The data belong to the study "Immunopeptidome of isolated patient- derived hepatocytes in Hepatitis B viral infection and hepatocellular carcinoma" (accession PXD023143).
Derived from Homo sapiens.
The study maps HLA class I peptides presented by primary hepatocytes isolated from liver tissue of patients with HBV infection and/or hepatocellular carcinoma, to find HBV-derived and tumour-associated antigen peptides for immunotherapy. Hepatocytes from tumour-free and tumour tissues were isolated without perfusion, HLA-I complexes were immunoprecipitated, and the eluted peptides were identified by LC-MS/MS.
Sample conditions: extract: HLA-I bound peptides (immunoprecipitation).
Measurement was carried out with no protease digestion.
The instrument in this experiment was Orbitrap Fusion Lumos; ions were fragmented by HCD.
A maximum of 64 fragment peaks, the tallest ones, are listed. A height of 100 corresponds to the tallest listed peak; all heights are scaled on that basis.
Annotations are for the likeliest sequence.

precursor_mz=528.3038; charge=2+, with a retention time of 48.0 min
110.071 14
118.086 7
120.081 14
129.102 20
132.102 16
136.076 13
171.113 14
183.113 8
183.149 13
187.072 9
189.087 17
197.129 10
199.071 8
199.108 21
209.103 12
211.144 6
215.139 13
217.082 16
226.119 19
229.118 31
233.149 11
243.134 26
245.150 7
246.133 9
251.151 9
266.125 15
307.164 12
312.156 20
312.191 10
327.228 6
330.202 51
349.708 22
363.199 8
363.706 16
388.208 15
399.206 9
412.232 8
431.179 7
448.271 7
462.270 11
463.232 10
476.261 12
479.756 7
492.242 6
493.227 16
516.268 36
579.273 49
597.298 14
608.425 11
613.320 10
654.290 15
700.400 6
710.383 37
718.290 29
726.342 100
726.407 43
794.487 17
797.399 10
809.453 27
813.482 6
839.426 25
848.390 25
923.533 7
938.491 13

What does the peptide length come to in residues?
The peptide has 9 residues.

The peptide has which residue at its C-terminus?
That is leucine or isoleucine (L/I).

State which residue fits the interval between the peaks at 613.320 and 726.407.
The difference is 113.087, which corresponds to leucine or isoleucine (L/I), residue mass 113.084.

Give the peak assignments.
y1 132.10; y2 233.15; y3 330.20; b2 251.15; b3 388.21; b4 516.27; b5 613.32; b5^2+ 307.16; b6 726.41; b6^2+ 363.71; b7^2+ 412.23; y2-H2O 215.14; y3-H2O 312.19; int(HQPL) 476.26; imm. H 110.07

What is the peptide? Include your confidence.
1. IHHQPLPTL | 99%

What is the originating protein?
Nuclear receptor subfamily 1 group I member 3 (NR1I3, Q14994), residues 143 to 151.